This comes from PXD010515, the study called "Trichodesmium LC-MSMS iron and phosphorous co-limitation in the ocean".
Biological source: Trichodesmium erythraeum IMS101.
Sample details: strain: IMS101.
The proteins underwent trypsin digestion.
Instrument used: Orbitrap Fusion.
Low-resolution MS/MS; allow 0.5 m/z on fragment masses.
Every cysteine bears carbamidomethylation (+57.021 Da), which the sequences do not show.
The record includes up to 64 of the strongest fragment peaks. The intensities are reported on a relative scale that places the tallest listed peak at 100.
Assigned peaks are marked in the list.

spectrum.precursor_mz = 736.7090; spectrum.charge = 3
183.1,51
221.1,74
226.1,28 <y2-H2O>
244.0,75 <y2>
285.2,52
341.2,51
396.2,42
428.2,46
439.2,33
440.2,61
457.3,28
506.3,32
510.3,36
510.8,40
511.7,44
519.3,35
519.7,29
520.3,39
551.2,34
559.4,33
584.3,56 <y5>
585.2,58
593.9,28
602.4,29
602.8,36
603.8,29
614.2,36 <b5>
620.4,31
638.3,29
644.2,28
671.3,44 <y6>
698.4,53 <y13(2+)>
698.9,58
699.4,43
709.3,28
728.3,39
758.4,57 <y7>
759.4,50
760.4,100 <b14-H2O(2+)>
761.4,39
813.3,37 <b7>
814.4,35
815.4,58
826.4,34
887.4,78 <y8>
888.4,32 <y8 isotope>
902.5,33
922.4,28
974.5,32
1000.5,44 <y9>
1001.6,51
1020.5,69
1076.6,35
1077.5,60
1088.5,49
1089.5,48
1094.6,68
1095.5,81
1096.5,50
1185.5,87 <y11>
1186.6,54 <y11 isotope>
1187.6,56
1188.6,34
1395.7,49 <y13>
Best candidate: LDQQEAQPIGQLESSPDKPK [0.90]
PTMs: none; Chemical formula: C94H154N26O35; Theoretical neutral mass: 2207.1070 Da; Cleavages seen: 9 of 19; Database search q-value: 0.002; Source protein: Sulfite reductase [ferredoxin] (Tery_3544, Q10YP3); Stretches of unproven order: L1-E5, A6-Q7, P8-I9, G10-Q11, P16-K18, P19-K20